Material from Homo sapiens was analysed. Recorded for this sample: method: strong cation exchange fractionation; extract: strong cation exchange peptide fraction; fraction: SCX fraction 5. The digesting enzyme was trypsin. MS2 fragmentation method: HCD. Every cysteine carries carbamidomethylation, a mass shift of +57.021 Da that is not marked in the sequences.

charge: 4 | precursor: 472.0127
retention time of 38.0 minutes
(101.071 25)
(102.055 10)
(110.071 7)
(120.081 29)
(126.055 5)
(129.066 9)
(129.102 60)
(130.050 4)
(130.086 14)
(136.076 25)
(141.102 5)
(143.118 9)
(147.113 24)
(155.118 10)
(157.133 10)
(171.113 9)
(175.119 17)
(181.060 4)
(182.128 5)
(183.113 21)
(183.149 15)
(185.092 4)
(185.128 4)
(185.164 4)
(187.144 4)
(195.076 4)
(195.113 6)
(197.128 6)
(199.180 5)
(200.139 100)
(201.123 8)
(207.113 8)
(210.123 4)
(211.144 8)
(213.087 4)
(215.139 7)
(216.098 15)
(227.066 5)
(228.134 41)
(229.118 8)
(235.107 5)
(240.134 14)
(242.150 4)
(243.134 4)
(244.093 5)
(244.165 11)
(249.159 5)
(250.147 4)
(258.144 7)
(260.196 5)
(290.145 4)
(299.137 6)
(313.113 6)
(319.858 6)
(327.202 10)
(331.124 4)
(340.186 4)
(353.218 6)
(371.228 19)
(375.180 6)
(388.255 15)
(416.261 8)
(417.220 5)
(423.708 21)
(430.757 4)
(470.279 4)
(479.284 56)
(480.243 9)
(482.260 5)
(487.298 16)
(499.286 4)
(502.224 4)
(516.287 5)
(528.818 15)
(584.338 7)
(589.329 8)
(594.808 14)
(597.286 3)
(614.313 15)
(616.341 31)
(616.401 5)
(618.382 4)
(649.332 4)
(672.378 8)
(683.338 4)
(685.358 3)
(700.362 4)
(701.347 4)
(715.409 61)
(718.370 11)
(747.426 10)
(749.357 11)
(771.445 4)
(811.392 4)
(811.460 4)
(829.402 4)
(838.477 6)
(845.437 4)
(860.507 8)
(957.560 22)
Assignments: immonium Q = 101.071 | immonium E = 102.055 | y1-H2O = 129.102 | y1-NH3 = 130.086 | y1 = 147.113 | b2-H2O = 240.134 | b4²⁺ = 250.147 | b2 = 258.144 | y2 = 260.196 | internal-QDS-H2O = 313.113 | y8³⁺ = 319.858 | internal-QDS = 331.124 | internal-PLE = 340.186 | b3-H2O = 353.218 | b3 = 371.228 | y7²⁺ = 430.757 | y8-H2O²⁺ = 470.279 | y8²⁺ = 479.284 | b4-NH3 = 482.260 | b4 = 499.286 | y9²⁺ = 528.818 | y10-NH3²⁺ = 584.338 | b5-NH3 = 597.286 | b5 = 614.313 | y5 = 618.382 | b6-H2O = 683.338 | y12-NH3²⁺ = 685.358 | b6 = 701.347 | y6 = 747.426 | b7-H2O = 811.392 | b7 = 829.402 | y7 = 860.507 | y8 = 957.560
Best candidate: KEIQDSQVPLEKETLK
Posterior probability: 99%
Could also be: none found
PTMs: none; Molecular formula: C82H141N21O29; Theoretical neutral mass: 1884.0204 Da; Mass error: +0.7 ppm; Intensity explained: 34%; Cleavages seen: 12 of 15; Species: Homo sapiens; Neutral mass: 1884.022 Da; Residues the ladder does not order: K1-E2, K12-T14